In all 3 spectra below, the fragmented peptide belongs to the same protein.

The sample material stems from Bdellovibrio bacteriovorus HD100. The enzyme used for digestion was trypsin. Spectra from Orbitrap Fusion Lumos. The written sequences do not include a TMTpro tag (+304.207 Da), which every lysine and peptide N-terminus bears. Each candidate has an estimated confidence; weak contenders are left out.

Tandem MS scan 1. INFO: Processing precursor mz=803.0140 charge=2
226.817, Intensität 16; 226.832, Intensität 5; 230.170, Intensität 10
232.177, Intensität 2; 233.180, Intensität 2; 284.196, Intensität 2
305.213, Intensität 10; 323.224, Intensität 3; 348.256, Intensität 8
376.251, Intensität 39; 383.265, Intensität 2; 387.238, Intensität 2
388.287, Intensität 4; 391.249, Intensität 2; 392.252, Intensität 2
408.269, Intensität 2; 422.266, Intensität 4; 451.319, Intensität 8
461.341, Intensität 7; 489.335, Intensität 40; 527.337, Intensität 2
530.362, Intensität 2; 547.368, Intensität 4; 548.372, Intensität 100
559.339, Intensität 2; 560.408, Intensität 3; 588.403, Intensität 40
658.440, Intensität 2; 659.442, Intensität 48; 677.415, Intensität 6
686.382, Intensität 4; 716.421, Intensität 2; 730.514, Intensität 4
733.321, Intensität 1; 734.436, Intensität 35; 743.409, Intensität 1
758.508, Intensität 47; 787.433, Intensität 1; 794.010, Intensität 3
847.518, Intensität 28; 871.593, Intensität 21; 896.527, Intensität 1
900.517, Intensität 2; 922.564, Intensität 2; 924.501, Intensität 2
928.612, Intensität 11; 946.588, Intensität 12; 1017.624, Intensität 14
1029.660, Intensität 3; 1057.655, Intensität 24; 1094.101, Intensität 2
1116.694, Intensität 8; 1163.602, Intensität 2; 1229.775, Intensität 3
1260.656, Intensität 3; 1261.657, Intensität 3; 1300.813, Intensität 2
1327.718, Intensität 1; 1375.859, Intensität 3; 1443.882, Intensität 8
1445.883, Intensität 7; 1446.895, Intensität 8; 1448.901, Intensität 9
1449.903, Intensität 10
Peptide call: AIVAVIGEPK (very high)
Fragment matches:
284.196,int(IVA)
305.213,cleaved tag
348.256,a1
376.251,b1
383.265,int(IVAV)
451.319,y1
461.341,a2
489.335,b2
530.362,y2-H2O
548.372,y2
560.408,a3
588.403,b3
659.442,b4
677.415,y3
716.421,y4-H2O
730.514,a5
734.436,y4
758.508,b5
794.010,prec-H2O²⁺
847.518,y5
871.593,b6
928.612,b7
946.588,y6
1017.624,y7
1029.660,a8
1057.655,b8
1116.694,y8
1229.775,y9

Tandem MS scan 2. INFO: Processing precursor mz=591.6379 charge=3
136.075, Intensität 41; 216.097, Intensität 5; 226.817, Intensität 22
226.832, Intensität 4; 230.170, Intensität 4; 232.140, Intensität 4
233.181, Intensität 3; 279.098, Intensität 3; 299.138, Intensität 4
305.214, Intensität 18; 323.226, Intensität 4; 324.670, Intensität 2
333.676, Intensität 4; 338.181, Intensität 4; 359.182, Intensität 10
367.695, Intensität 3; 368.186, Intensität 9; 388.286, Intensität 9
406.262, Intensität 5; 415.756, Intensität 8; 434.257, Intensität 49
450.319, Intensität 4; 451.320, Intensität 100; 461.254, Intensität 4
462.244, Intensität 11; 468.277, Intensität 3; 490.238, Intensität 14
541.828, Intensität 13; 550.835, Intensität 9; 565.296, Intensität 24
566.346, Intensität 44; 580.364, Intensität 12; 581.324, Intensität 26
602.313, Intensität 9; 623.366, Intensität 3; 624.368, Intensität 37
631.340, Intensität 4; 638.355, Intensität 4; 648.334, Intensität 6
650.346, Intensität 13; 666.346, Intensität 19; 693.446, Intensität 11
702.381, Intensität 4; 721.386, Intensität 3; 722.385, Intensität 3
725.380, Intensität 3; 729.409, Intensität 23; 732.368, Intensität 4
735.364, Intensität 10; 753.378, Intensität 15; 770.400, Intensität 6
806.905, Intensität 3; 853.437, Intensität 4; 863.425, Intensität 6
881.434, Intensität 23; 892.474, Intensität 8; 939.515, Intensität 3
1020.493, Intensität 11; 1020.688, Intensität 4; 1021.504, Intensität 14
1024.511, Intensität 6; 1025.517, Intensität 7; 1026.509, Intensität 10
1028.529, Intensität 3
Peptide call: EMTSQYYDK (very high)
Fragment matches:
136.075,imm Y
216.097,int(SQ)
279.098,int(YD)
305.214,cleaved tag
406.262,a1
434.257,b1
451.320,y1
565.296,b2
566.346,y2
638.355,a3
648.334,b3-H2O
666.346,b3
725.380,a4
729.409,y3
735.364,b4-H2O
753.378,b4
853.437,a5
863.425,b5-H2O
881.434,b5
892.474,y4

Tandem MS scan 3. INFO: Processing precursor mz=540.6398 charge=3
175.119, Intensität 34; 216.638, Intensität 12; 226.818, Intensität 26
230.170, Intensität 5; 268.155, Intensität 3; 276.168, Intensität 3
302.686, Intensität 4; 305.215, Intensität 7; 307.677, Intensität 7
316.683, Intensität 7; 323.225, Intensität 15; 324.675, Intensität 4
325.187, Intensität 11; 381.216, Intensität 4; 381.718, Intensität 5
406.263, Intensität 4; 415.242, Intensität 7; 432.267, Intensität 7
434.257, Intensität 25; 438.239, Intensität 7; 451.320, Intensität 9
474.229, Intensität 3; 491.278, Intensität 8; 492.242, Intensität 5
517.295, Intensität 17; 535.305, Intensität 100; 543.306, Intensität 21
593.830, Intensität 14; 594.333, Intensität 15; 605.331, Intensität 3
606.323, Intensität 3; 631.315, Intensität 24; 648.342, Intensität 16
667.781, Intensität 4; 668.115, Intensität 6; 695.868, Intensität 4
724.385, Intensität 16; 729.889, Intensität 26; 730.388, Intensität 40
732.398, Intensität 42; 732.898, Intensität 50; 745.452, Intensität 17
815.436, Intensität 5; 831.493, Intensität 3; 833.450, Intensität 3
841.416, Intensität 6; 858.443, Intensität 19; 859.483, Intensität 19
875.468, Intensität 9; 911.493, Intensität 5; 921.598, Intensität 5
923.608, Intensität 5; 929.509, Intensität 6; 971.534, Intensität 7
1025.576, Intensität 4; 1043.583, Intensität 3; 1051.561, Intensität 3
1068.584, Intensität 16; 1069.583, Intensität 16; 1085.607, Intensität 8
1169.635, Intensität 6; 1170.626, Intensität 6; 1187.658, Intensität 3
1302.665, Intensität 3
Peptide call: ETPLNLSETRR (very high)
Fragment matches:
175.119,y1
216.638,y3²⁺
305.215,cleaved tag
324.675,y5²⁺
325.187,int(PLN)
381.216,y6²⁺
406.263,a1
415.242,y3-NH3
432.267,y3
434.257,b1
438.239,y7²⁺
474.229,int(SETR)
517.295,b2-H2O
535.305,b2
543.306,y9²⁺
593.830,y10²⁺
594.333,y10²⁺+i
631.315,y5-NH3
648.342,y5
831.493,a5
858.443,y7-NH3
859.483,b5
875.468,y7
971.534,y8-NH3
1068.584,y9-NH3
1069.583,y9-NH3+i
1085.607,y9
1169.635,y10-NH3
1170.626,b8-H2O

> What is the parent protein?
Lipoprotein (Bd0050, Q6MRM5).

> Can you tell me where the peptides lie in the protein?
ETPLNLSETRR (29-39), AIVAVIGEPK (40-49), EMTSQYYDK (57-65).

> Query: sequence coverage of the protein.
20% of the sequence (30 out of 147 residues).